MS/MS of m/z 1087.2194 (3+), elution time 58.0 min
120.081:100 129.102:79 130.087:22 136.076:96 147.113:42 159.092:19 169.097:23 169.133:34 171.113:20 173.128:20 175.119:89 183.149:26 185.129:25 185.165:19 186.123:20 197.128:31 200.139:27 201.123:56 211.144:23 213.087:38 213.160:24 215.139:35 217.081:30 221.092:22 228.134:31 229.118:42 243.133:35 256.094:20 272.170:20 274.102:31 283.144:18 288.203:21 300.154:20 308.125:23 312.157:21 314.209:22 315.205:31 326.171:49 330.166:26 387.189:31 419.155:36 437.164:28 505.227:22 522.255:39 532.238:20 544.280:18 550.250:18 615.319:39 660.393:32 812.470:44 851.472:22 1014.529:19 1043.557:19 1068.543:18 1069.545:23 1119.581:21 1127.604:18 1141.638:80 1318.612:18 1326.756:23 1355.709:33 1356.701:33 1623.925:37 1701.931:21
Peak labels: y1 175.119; y2 288.203; y10 1141.638; y12 1326.756; y15 1623.925; y15^2 812.470; y25^2 1355.709; b2 221.092; b3 308.125; b4 437.164; b5 550.250; b4-18 419.155; b5-18 532.238; a5 522.255; int(GSE-18) 256.094; int(GSE) 274.102; int(AID) 300.154; int(SEL-18) 312.157; int(LPD) 326.171; int(SEL) 330.166; int(GSEL) 387.189; int(PDLFA) 544.280; int(PDLFAA) 615.319; F immonium 120.081; Y immonium 136.076
Sequence: YGSELPDLFAAIDEDPSLGKPLEAAPQFLR
Match confidence: highly likely
Calculated monoisotopic mass: 3258.6449 Da | Cleavages seen: 9 of 29 | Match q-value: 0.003 | Neutral mass: 3258.636 Da

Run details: The proteins had been digested by trypsin. Spectra were acquired on Q Exactive HF.